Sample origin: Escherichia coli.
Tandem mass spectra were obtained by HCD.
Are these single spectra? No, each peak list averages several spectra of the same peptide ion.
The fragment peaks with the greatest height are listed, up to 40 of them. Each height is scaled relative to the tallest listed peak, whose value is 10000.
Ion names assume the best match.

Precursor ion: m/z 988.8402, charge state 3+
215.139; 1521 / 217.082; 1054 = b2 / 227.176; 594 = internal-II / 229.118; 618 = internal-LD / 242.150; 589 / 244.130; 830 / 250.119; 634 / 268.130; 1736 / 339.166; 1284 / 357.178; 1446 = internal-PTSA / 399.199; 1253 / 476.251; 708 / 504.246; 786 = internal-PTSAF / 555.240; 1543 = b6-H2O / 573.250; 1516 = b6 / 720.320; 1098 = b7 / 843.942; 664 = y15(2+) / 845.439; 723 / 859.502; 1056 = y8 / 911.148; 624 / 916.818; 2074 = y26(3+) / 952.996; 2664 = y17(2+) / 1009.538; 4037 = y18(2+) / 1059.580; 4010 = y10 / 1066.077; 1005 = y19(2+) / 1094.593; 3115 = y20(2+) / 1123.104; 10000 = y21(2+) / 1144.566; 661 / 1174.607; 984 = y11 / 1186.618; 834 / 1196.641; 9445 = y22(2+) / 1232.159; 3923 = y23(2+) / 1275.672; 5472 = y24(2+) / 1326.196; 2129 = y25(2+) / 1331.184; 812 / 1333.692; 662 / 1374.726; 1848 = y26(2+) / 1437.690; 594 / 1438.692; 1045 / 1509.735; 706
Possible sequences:
1. TDPTSAFGGIIAFNRELDAETAQAIISR 99%
Explained intensity: 80%
Species: Escherichia coli
Order taken from the database: T1-D2, A12-F13, N14-L17, A19-E20, T21-R28